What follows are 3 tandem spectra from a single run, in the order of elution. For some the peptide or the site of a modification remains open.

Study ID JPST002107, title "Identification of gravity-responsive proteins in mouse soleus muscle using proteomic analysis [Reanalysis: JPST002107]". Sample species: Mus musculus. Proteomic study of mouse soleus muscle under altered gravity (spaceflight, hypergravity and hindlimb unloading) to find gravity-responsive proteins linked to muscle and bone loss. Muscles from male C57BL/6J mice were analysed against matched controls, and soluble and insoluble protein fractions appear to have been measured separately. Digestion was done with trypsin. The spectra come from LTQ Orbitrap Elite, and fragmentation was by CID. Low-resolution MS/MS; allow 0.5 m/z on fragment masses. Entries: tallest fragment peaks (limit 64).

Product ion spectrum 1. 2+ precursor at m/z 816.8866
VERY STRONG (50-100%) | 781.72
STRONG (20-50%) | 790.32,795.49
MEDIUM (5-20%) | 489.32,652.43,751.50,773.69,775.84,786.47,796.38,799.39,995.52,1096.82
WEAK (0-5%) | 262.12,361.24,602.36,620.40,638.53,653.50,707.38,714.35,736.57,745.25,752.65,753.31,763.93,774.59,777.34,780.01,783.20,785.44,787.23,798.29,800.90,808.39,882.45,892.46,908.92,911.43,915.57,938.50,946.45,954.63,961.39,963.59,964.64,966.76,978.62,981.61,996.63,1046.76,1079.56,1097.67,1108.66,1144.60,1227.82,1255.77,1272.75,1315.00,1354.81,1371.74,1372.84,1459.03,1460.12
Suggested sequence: GSSSSMTSR[Deamidated]VYQVSR, 90%
Molecular formula: C65H109N21O26S | Precursor neutral mass: 1631.759 Da
Fragment assignments:
262.12  y2
361.24  y3
489.32  y4
652.43  y5
653.50  y5 isotope
751.50  y6
752.65  y6 isotope
963.59  b10-H2O
964.64  b10-NH3
981.61  b10
995.52  y8
996.63  y8 isotope
1096.82  y9
1097.67  y9 isotope
1144.60  b11
1227.82  y10
1272.75  b12
1371.74  b13
1372.84  b13 isotope

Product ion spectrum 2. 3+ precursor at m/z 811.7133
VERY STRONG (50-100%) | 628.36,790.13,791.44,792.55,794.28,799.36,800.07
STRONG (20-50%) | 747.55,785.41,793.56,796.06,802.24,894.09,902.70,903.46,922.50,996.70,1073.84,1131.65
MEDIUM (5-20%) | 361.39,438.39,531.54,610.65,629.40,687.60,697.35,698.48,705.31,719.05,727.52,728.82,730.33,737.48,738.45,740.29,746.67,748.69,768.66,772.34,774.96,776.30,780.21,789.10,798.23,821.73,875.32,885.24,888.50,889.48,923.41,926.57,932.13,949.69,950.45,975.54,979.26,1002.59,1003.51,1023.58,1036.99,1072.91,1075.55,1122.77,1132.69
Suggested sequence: [Carbamyl]-KDLYANNVM[Oxidation]SGGTTMYPGIADR, 20%; else K[Carbamyl]DLYANNVM[Oxidation]SGGTTMYPGIADR, 10%
Same sequence; the site is what is uncertain.
Precursor neutral mass: 2432.118 Da
Fragment assignments for the leading candidate:
361.39  y3
628.36  y6
629.40  y6 isotope
730.33  b6-H2O
791.44  y7
792.55  y7 isotope
922.50  y8
923.41  y8 isotope
1023.58  y9
1036.99  b19++
1131.65  y21++

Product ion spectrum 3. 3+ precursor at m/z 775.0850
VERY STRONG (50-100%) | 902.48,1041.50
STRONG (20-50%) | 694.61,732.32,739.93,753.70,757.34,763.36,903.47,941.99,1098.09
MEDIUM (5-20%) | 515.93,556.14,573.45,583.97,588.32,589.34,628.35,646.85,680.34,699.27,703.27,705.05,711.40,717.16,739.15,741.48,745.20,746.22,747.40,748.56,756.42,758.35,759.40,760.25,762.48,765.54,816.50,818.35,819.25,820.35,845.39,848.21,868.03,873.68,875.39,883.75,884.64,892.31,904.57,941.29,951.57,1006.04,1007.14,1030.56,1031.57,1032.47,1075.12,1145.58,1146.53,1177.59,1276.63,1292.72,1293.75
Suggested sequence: QGRIVVFQYSDGKLQTVAE[Carbamidomethyl]K, 25%; else QGRIVVFQYSDGKLQTVAEK[Carbamidomethyl], 10%
Same sequence; the site is what is uncertain.
Precursor neutral mass: 2322.233 Da
Fragment assignments for the leading candidate:
515.93  y9++
573.45  y10++
732.32  y6
739.93  b13++
762.48  y13++
845.39  y7
951.57  b17-H2O++
1030.56  y9
1031.57  y9 isotope
1098.09  y19++
1145.58  y10
1146.53  y10 isotope
1276.63  b11-NH3